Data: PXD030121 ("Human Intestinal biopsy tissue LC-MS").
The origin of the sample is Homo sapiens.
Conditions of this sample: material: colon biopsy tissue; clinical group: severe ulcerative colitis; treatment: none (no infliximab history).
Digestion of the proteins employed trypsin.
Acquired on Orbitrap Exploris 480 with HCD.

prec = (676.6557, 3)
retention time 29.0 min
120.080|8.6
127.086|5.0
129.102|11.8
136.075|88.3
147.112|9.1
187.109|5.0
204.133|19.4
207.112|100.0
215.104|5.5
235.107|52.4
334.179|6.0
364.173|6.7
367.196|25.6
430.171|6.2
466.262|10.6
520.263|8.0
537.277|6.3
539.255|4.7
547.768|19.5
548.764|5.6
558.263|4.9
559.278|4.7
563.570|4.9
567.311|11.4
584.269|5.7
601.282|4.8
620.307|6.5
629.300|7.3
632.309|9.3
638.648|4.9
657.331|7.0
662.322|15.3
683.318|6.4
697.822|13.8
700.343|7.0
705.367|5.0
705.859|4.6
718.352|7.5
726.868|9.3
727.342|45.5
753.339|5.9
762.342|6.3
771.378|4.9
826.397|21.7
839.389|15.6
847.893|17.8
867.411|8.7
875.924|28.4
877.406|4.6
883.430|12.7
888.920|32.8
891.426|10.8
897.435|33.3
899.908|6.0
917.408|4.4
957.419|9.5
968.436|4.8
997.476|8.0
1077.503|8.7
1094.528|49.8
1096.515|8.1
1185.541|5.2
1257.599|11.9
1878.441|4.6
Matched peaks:
147.112  y1
204.133  y2
367.196  y3
466.262  y4
567.311  y5
727.342  y6
364.173  y6++
826.397  y7
883.430  y8
997.476  y9
1094.528  y10
547.768  y10++
1257.599  y11
629.300  y11++
697.822  y12++
762.342  y13++
847.893  y14++
897.435  y15++
235.107  b2
334.179  b3
771.378  b6
129.102  y1-H2O
187.109  y2-NH3
1077.503  y10-NH3
539.255  y10-NH3++
620.307  y11-H2O++
753.339  y13-H2O++
839.389  y14-NH3++
888.920  y15-NH3++
917.408  b7-NH3
1185.541  b10-NH3
207.112  a2
430.171  EHY internal
537.277  VK[+43.0058]EH internal
136.075  Imm-Y
Best hit: AYVK[+43.0058]EHYPNGVC[+57.0215]TVYGK, 90%
Chemical formula: C91H134N24O27S | Calculated mass: 2026.9571 Da | Matched intensity: 76% | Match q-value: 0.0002 | Source protein: F-actin-capping protein subunit alpha-2 (CAPZA2, P47755)